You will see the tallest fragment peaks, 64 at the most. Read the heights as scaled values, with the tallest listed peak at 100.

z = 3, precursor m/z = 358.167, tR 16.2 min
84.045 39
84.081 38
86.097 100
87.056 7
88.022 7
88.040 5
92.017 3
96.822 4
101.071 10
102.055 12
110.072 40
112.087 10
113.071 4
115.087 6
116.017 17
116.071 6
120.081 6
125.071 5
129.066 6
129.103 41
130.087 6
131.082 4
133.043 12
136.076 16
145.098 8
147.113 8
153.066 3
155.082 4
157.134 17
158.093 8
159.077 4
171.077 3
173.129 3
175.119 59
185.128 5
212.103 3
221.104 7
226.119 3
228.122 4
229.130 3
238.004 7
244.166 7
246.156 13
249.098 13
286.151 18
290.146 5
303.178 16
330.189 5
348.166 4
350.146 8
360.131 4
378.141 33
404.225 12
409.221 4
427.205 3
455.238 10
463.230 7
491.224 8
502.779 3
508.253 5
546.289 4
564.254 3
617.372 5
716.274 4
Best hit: ALTAC[Carbamidomethyl]EHDR [leaning, 70%]; alternatively EEHLC[Carbamidomethyl]TQR [doubtful, 15%]
Different peptides fit this precursor.
What each peak is for the first candidate: 175.119 (y1), 290.146 (y2), 427.205 (y3), 716.274 (y5), 185.128 (b2), 158.093 (y1-NH3), 157.134 (a2), 84.045 (immonium E-H2O), 86.097 (immonium L/I), 88.040 (immonium D), 102.055 (immonium E), 110.072 (immonium H), 112.087 (immonium R-NH3), 133.043 (immonium C(cam))

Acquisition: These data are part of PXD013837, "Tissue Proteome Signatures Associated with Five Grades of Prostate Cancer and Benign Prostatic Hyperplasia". This sample is of Homo sapiens origin. Radical prostatectomy tissue in RNAlater, lysed in 6 M urea/DTT, reduced, alkylated, trypsin digested, HLB SPE desalted; nanoLC C18 reversed phase, Orbitrap positive-mode data-dependent HCD, label-free. Sample conditions: material: prostate tissue; clinical group: benign prostatic hyperplasia. For digestion, trypsin was used. Precursors were fragmented using HCD; instrument: Q Exactive.